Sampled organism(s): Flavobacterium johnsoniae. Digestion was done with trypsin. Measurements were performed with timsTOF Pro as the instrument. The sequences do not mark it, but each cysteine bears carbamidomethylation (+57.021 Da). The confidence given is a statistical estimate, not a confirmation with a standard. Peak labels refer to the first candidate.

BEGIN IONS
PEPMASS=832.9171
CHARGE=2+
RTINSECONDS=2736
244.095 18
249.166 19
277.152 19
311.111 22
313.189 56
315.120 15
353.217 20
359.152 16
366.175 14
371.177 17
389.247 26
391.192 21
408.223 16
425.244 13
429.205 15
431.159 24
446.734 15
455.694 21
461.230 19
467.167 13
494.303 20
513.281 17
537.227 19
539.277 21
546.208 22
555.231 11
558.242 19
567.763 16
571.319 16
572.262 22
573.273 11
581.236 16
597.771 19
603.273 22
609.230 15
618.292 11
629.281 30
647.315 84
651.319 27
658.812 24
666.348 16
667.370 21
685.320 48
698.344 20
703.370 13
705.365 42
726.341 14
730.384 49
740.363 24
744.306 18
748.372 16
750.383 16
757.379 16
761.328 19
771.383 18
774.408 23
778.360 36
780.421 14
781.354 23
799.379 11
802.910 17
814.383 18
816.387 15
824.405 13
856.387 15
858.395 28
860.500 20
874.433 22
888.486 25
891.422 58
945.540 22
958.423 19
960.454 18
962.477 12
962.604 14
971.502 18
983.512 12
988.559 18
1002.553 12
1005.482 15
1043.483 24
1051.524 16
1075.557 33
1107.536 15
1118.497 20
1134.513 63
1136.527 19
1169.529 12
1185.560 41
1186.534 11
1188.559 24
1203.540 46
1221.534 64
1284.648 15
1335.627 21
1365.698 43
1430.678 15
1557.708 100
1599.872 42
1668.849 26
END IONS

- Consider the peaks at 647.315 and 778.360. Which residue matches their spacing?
  gap=131.045; residue=methionine (M); residue mass=131.040

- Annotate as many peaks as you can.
  774.408: y7
277.152: b2 +YI
391.192: b3 +N
647.315: b5 +QQ
778.360: b6 +M
891.422: b7 +I
1005.482: b8 +N
1134.513: b9 +E
1221.534: b10 +S
757.379: y7-17
761.328: b6-17
1203.540: b10-18
824.405: parent-17^2

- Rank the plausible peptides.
  YINQQMINESIQLA
Confidence: very strong, 99%

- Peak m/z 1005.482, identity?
  It is b8 at m/z 1005.482: the first 8 residues (YINQQMIN), charge 1+.

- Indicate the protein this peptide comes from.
  Antitoxin SocA-like Panacea domain-containing protein (Fjoh_3615, A5FDU0), residues 157 to 170.

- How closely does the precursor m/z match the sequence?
  The error is -2.6 ppm relative to the theoretical m/z of 832.9193.

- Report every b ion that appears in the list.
  b2, b3, b5, b6, b7, b8, b9 and b10.